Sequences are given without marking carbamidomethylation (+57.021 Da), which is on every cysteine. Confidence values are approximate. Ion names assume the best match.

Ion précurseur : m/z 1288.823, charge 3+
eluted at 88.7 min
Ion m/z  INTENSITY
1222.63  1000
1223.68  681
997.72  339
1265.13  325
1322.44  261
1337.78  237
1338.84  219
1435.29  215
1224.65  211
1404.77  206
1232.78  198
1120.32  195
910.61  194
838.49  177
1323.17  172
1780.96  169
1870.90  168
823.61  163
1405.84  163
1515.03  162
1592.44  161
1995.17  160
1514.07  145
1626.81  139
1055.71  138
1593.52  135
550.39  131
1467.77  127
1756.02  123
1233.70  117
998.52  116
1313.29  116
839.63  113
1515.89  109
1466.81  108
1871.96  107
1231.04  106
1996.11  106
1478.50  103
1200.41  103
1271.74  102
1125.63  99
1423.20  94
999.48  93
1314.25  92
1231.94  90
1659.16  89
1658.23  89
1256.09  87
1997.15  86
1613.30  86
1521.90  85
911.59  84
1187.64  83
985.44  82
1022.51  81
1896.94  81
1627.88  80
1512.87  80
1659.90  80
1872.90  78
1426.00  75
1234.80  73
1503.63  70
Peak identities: -
Call: unassigned
Precursor neutral mass: 3863.447 Da

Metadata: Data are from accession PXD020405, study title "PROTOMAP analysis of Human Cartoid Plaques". Origin (species): Homo sapiens. Sample conditions: material: carotid atherosclerotic plaque tissue; clinical group: carotid atherosclerosis; method: SDS-PAGE in-gel tryptic digest, label-free LC-MS/MS; fraction: gel band 2. Digestion was done with trypsin. Fragmentation was carried out by CID. Expect fragment mass errors of up to 0.5 m/z.